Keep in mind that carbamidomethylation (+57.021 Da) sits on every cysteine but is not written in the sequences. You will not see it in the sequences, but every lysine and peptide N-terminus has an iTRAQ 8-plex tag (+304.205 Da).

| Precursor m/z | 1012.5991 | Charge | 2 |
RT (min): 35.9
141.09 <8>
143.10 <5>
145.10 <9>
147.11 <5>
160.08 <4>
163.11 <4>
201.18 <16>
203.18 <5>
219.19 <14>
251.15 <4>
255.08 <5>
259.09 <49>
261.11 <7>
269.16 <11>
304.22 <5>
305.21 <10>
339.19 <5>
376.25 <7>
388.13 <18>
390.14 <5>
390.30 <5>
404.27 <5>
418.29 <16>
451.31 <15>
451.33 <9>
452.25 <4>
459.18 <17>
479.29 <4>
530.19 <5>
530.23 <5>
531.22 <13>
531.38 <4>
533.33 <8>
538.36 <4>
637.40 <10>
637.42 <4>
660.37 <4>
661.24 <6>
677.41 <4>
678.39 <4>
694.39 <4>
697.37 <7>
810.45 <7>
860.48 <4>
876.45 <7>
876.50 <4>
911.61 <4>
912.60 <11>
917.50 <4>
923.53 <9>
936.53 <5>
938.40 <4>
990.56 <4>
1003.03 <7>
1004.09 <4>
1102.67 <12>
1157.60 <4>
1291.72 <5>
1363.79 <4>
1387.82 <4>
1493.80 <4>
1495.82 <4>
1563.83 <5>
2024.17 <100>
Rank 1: LLGSSSSPIQIWK
Probability: 0.90
Formula: C79[13C]14H154N22[15N]2O25 | Calculated monoisotopic mass: 2023.1927 Da | Precursor error: -4.5 ppm | Cleavages seen: 5 of 12 | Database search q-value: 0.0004 | Measured neutral mass: 2023.184 Da | Order not shown by the fragments: G3-S7, P8-I11
Peak annotations:
  451.33 y1
  637.40 y2
  1493.80 y11
  418.29 b1
  531.38 b2
  936.53 b7
  1387.82 b11
  390.30 a1
  1004.09 p-17^2
  305.21 cleaved tag

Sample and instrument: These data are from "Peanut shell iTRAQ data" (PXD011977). Sample source (organism): Arachis hypogaea. Sample conditions: run type: fraction series; material: shell; extract: high-pH reversed-phase peptide fraction; itraq channels: mixed treatment conditions. The peptides result from digestion with trypsin. The spectra were recorded on TripleTOF 5600.